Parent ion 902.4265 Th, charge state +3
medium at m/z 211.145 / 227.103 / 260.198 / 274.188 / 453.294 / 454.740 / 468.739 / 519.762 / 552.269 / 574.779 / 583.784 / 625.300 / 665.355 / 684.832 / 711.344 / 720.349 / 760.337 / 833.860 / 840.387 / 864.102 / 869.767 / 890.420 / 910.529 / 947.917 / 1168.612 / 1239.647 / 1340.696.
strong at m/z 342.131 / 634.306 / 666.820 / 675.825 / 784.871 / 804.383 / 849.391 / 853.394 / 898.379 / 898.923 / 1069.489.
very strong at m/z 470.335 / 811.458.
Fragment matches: nothing assigned
Assignment: no peptide assigned

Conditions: Organisms in this study: Saccharomyces cerevisiae and Homo sapiens. The sample: extract: phosphopeptides (Fe(III)-IMAC enrichment). The data come from Orbitrap Fusion Lumos.